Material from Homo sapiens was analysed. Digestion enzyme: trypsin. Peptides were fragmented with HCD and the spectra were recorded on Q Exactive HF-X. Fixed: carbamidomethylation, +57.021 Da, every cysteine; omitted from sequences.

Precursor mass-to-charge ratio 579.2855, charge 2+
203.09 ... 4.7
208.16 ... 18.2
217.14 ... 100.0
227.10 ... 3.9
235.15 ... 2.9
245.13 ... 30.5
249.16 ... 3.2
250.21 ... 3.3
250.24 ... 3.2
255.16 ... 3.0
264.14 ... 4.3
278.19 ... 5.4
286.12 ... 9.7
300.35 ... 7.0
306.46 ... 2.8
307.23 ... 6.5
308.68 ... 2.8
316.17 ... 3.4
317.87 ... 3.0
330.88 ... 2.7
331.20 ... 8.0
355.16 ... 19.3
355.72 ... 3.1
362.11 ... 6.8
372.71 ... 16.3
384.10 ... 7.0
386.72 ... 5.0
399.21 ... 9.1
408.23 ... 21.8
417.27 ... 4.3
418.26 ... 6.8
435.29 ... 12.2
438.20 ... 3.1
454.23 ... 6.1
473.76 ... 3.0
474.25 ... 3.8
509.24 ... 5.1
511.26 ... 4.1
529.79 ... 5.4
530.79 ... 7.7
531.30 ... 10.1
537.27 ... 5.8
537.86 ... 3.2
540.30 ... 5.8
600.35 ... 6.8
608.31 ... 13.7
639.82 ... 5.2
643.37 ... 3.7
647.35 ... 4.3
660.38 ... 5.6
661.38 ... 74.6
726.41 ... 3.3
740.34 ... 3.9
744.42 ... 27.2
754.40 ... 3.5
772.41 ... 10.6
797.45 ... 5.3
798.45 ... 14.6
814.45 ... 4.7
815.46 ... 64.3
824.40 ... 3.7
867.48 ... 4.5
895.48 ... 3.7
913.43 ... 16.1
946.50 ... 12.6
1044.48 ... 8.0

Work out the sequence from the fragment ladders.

The precursor ion at m/z 579.2855 carries charge 2+, so its neutral mass is 1156.556 Da.

Reading from the C-terminal end, the y series starts at water plus a proton (19.018):
y? 208.16: +189.14 = a gap, not read here
y? 307.23: +99.07 = V
y? 435.29: +128.06 = Q
y? 661.38: +226.09 = a mass that would fit E + P
y? 913.43: +252.05 = a gap, not read here
y? 1044.48: +131.05 = M
From the final y ion to the full peptide (MH+): 113.08 = L/I

Reading the b ions from the N-terminus, with a proton (1.007) as the start:
b2 245.13: +244.12 = a mass that would fit F + P, or L/I + M
b3 316.17: +71.04 = A

Between the cleavages of b 316.17 and y 661.38, by the precursor mass: 181.02 = T(+79.97)

Together the steps give LMAT[Phospho][226.09]QV[189.14], with each open stretch written as its mass. L is written for L/I.

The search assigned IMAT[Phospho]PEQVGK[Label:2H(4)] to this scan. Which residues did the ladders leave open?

PE weighs 226.095, for the gap of 226.09.
GK[Label:2H(4)] weighs 189.142, for the gap of 189.14.
Peptide mass: 1156.550 Da (calculated).

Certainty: very high, 99%
Identified fragments: a2 at 217.14 | y6 at 661.38 | y8-H3PO4 at 815.46 | b2 at 245.13 | y7-H3PO4 at 744.42 | y8-H3PO4 2+ at 408.23 | internal PEQ at 355.16 | y2 at 208.16 | y7-H3PO4 2+ at 372.71 | y8 at 913.43 | y9-H3PO4 at 946.50 | y4 at 435.29 | b4-H3PO4 at 399.21 | y9 at 1044.48 | y6 2+ at 331.20 | internal MAT[Phospho] at 384.10 | y4-NH3 at 418.26 | y3 at 307.23 | internal PEQV at 454.23 | internal MA at 203.09 | internal PEQVG at 511.26 | internal PE at 227.10 | y7-H2O at 824.40 | y6-H2O at 643.37 | b3 at 316.17 | y9-H3PO4 2+ at 473.76